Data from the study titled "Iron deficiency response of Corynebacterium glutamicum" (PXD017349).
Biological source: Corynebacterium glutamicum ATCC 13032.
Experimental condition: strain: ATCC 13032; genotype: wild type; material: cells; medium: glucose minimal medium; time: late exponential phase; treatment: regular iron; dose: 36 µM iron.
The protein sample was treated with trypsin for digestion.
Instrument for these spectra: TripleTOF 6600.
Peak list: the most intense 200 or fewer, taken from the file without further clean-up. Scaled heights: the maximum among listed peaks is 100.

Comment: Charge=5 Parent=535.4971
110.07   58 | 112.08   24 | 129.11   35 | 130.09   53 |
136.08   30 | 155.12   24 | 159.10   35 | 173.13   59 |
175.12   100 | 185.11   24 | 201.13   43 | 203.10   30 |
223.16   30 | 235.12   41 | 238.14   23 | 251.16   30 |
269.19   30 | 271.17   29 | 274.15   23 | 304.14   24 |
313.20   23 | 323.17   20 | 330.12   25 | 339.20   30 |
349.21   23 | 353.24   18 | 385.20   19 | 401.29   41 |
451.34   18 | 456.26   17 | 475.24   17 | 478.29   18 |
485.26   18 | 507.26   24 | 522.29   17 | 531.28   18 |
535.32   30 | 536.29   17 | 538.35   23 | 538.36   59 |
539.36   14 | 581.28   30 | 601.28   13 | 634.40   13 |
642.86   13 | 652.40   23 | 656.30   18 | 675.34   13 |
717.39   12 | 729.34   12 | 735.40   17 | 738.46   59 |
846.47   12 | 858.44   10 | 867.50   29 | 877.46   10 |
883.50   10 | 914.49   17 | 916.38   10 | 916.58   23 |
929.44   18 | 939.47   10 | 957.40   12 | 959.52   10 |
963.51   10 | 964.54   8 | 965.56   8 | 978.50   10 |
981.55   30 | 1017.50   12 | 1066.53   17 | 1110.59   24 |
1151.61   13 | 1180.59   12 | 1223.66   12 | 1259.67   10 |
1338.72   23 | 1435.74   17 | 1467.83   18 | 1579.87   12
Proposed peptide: TTTVASVLSPHLKDLENESIHILR
Estimated probability: 0.90
Modified residues: none; Formula: C117H197N33O38; Backbone bonds with an ion: 11 of 23; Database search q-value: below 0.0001; Protein match: Sulfate adenylyltransferase subunit 2 (Cgl2815, Q8NLX1); Residues: 2-25; Residues the ladder does not order: T3-H11, L12-K13, S19-I20
Assigned peaks:
ion	m/z
Imm-H	110.07
y1	175.12
b2	203.10
y3	401.29
y4	538.35
y4 M+1	539.36
y5-NH3	634.40
b14-NH3++	717.39
y6	738.46
y7	867.50
b18-H2O++	959.52
y8-NH3	964.54
y8	981.55
y9	1110.59
y10	1223.66
y11	1338.72
y13	1579.87